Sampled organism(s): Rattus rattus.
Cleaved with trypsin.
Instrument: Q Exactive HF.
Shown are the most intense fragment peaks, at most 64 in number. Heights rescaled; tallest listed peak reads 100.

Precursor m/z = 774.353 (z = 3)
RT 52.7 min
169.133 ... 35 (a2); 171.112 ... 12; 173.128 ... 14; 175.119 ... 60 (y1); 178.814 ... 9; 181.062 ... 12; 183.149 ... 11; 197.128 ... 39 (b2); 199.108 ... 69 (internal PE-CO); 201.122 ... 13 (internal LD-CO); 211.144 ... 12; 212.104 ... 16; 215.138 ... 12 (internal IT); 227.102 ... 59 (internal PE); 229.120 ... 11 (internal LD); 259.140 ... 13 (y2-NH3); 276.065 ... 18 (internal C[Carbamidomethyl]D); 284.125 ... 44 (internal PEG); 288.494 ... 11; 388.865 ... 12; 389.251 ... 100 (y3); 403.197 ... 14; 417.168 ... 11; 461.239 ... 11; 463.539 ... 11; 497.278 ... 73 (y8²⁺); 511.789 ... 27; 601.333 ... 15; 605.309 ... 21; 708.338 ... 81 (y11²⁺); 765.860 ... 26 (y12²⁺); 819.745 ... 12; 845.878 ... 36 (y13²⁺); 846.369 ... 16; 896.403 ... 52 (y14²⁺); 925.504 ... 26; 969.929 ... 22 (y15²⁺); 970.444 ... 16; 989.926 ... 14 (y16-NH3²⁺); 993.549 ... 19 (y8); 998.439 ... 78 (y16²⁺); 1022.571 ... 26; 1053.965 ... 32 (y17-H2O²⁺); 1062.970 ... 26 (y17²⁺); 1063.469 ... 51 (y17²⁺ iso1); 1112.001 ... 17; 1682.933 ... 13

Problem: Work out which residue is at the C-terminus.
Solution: R = arginine.

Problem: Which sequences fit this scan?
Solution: VPEGFTC[Carbamidomethyl]DC[Carbamidomethyl]FDGYRLDITR - 99%